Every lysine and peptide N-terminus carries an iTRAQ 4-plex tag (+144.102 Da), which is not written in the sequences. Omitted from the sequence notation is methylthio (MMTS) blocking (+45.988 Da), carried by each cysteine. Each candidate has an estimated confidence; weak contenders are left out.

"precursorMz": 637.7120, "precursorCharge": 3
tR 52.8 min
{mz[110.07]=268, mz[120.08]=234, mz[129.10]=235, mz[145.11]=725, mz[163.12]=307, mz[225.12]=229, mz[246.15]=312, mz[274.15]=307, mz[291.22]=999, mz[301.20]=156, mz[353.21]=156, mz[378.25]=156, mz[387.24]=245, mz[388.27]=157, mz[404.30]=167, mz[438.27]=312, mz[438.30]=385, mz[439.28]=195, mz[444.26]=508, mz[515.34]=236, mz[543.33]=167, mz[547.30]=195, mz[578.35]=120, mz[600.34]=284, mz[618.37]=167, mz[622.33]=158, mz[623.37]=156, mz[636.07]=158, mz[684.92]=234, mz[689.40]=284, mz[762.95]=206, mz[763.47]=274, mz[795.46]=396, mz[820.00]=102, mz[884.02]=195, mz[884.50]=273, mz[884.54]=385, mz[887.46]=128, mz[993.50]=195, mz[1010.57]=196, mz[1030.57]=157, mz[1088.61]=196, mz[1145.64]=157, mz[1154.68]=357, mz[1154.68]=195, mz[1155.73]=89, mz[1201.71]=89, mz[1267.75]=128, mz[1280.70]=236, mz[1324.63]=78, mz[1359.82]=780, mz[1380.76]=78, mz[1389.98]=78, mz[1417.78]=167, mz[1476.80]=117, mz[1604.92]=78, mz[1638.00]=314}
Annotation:
| m/z | ion |
|---|---|
| 291.22 | y1 |
| 444.26 | b3 |
| 1154.68 | y7 |
| 1638.00 | y12 |
| 274.15 | b1 |
| 387.24 | b2 |
| 515.34 | a4 |
| 120.08 | Imm-F |
| 762.95 | y11²⁺ |
| 543.33 | b4 |
| 1267.75 | y8 |
Putative peptide: ELGVTLSKDEIFK - 0.95
Theoretical neutral mass: 1910.1090 Da | Mass error: +2.7 ppm | Explained intensity: 27% | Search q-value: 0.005

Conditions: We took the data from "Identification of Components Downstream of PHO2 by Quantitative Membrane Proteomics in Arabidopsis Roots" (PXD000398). This one is from Arabidopsis thaliana. The study searched for proteins downstream of the ubiquitin-conjugating enzyme PHO2 in Arabidopsis roots. It used iTRAQ-labelled quantitative membrane proteomics, comparing wild type and the pho2 mutant under two phosphate growth conditions, with SCX-fractionated replicate sets. enzyme=trypsin. Instrument | TripleTOF 5600.